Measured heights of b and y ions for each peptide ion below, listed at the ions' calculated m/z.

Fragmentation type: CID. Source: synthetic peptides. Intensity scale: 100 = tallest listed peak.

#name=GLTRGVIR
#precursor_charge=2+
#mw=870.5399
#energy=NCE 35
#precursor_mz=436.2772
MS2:
171.113	9 "b2"
175.119	66 "y1"
214.634	1 "b4++"
243.145	1 "b5++"
272.160	7 "b3"
288.203	11 "y2"
292.679	5 "b6++"
300.701	5 "y5++"
349.221	2 "b7++"
351.224	12 "y6++"
387.271	6 "y3"
407.767	5 "y7++"
428.262	45 "b4"
444.293	54 "y4"
485.283	3 "b5"
584.352	49 "b6"
600.394	1 "y5"
697.436	100 "b7"
701.442	2 "y6"
814.526	1 "y7"
END

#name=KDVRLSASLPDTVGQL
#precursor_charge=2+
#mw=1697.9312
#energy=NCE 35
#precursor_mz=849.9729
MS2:
244.129	1 "b2"
260.160	1 "y2"
317.182	5 "y3"
343.198	1 "b3"
416.250	4 "y4"
429.246	1 "b8++"
485.788	2 "b9++"
499.299	6 "b4"
517.298	8 "y5"
534.314	1 "b10++"
591.828	4 "b11++"
612.383	5 "b5"
632.325	3 "y6"
642.351	7 "b12++"
678.878	2 "y13++"
691.886	48 "b13++"
699.415	10 "b6"
720.396	11 "b14++"
728.412	20 "y14++"
729.378	100 "y7"
770.452	29 "b7"
784.426	99 "b15++"
785.925	14 "y15++"
842.462	7 "y8"
857.484	6 "b8"
END

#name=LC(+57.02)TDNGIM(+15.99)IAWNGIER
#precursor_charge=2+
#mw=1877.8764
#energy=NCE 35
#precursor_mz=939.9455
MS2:
274.122	2 "b2"
304.162	5 "y2"
375.170	4 "b3"
417.246	4 "y3"
474.267	21 "y4"
490.197	7 "b4"
553.277	3 "y9++"
588.310	31 "y5"
604.240	7 "b5"
638.329	4 "y11++"
661.261	5 "b6"
695.351	9 "y12++"
752.864	5 "y13++"
774.345	74 "b7"
774.389	74 "y6"
803.388	31 "y14++"
845.426	77 "y7"
883.403	12 "y15++"
921.380	100 "b8"
958.510	29 "y8"
1034.464	47 "b9"
1105.502	64 "b10"
1105.546	64 "y9"
1218.630	7 "y10"
1275.651	35 "y11"
1291.581	12 "b11"
1389.694	21 "y12"
1405.624	5 "b12"
1462.645	2 "b13"
1504.721	13 "y13"
1575.729	4 "b14"
1605.769	6 "y14"
1704.772	11 "b15"
END

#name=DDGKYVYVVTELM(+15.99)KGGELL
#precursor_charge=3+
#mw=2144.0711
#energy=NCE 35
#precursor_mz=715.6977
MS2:
231.061	1 "b2"
245.186	3 "y2"
288.083	1 "b3"
290.124	1 "b5++"
374.229	1 "y3"
382.205	1 "y7++"
416.178	1 "b4"
421.190	1 "b7++"
431.250	1 "y4"
438.747	1 "y8++"
470.724	1 "b8++"
488.271	2 "y5"
503.268	1 "y9++"
520.258	2 "b9++"
553.792	1 "y10++"
570.782	2 "b10++"
579.241	1 "b5"
603.326	2 "y11++"
616.366	3 "y6"
635.304	5 "b11++"
678.309	7 "b6"
691.846	3 "b12++"
734.392	1 "y13++"
763.402	5 "y7"
765.363	4 "b13++"
829.411	8 "b14++"
841.373	2 "b7"
857.921	3 "b15++"
865.458	1 "y15++"
876.486	3 "y8"
886.432	7 "b16++"
929.505	1 "y16++"
940.441	3 "b8"
950.953	100 "b17++"
958.016	2 "y17++"
1005.529	1 "y9"
1007.496	25 "b18++"
1015.529	1 "y18++"
1039.510	2 "b9"
1106.576	1 "y10"
1140.557	1 "b10"
1205.645	1 "y11"
1269.600	1 "b11"
1382.684	1 "b12"
1529.719	1 "b13"
1771.857	1 "b16"
END

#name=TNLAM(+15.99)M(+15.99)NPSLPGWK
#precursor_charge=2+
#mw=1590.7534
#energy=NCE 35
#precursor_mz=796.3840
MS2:
329.182	2 "b3"
333.192	2 "y2"
390.214	2 "y3"
392.721	1 "y7++"
400.219	1 "b4"
487.266	100 "y4"
523.260	1 "y9++"
547.254	2 "b5"
596.778	2 "y10++"
600.350	4 "y5"
632.297	3 "y11++"
687.382	2 "y6"
688.839	14 "y12++"
694.290	2 "b6"
745.860	2 "y13++"
784.435	12 "y7"
808.333	4 "b7"
898.478	5 "y8"
905.386	1 "b8"
992.418	2 "b9"
1045.514	5 "y9"
1105.502	49 "b10"
1192.549	6 "y10"
1202.554	1 "b11"
1259.576	1 "b12"
1263.586	4 "y11"
1376.670	1 "y12"
1445.655	3 "b13"
END